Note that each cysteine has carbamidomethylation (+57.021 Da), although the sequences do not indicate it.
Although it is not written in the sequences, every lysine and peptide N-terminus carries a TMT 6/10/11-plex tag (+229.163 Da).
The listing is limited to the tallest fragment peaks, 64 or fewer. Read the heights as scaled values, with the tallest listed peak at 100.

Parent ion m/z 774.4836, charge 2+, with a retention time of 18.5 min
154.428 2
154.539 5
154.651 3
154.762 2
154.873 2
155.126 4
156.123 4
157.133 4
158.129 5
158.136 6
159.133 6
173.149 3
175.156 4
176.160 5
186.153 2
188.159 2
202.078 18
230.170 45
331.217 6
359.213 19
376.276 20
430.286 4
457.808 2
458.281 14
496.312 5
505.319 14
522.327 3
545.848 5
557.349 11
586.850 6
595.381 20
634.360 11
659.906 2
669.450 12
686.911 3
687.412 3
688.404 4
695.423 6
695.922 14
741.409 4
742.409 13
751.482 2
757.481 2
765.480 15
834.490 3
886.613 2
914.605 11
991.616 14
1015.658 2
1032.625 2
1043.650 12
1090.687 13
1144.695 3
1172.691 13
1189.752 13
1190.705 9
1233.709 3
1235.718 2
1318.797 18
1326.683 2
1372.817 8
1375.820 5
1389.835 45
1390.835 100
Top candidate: EVVKEEK
P(correct): 0.99
Alternatives: -
Formula: C61[13C]12H125N12[15N]3O20; Error: -0.8 ppm; Intensity explained: 46%; Bonds covered: 6 of 6; Residues the ladder does not order: none
Fragment assignments:
  376.276 y1
  505.319 y2
  634.360 y3
  991.616 y4
  496.312 y4^2
  1090.687 y5
  545.848 y5^2
  1189.752 y6
  595.381 y6^2
  359.213 b1
  458.281 b2
  557.349 b3
  914.605 b4
  457.808 b4^2
  1043.650 b5
  522.327 b5^2
  1172.691 b6
  586.850 b6^2
  331.217 a1
  430.286 a2
  886.613 a4
  1015.658 a5
  1144.695 a6
  765.480 precursor-18^2
  230.170 tag ion

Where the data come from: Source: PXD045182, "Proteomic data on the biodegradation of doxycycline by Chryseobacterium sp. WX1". Taxonomy: Chryseobacterium sp. P567. Experimental condition: strain: WX1; material: cells; time: 24 h; medium: doxycycline degradation medium. Proteolytic enzyme: trypsin. Peptides were fragmented with HCD and the spectra were recorded on Orbitrap Exploris 480.